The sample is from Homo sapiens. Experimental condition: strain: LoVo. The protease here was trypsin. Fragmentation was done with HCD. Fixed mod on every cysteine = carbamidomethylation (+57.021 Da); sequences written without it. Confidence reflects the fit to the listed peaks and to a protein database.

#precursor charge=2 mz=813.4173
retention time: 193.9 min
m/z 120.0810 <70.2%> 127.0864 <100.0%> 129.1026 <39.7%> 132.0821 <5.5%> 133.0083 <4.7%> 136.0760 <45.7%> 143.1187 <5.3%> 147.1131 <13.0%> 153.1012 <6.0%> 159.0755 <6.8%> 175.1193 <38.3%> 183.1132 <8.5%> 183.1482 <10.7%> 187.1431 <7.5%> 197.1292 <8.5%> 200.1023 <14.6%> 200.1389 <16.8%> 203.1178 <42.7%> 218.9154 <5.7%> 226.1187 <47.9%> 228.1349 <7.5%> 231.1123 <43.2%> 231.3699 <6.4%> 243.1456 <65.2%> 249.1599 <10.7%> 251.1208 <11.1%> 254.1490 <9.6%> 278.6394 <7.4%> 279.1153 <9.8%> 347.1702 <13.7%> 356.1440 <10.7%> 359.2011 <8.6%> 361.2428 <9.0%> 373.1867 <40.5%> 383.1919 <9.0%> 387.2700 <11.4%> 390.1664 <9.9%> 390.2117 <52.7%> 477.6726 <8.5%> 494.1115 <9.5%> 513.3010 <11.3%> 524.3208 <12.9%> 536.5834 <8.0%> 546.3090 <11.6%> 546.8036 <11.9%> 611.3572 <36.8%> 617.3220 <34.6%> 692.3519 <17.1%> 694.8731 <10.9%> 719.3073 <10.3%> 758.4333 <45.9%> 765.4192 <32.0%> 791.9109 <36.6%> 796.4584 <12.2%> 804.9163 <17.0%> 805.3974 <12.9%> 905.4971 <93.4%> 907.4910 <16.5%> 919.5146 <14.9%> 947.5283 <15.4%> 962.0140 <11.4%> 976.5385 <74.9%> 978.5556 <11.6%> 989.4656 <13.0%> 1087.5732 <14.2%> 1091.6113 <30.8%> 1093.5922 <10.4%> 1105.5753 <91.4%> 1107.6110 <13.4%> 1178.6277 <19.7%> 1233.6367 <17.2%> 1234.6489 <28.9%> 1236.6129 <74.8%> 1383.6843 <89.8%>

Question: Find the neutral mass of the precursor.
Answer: 1624.820 Da. Working: subtract the proton mass 1.00728 from the m/z, then multiply by 2.

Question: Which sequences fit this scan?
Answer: (+43.01)-AKFMEAFFSHVLR
Posterior probability: 99%

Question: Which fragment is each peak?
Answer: y7 at 905.4971; y9 at 1105.5753; y11 at 1383.6843; y8 at 976.5385; y10 at 1236.6129; F immonium at 120.0810; b2 at 243.1456; b3 at 390.2117; b2-17 at 226.1187; y6 at 758.4333; b3-17 at 373.1867; y1 at 175.1193; y5 at 611.3572; y11^2+ at 692.3519; p-17^2+ at 804.9163; y9-18 at 1087.5732; y4 at 524.3208; y3 at 387.2700; int. FM-28 at 251.1208; int. FM at 279.1153

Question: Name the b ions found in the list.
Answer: b2 and b3.

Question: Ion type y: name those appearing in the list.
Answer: y1, y3, y4, y5, y6, y7, y8, y9, y10 and y11.

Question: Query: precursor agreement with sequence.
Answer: Calculated m/z 813.4165 implies an error of +1.0 ppm.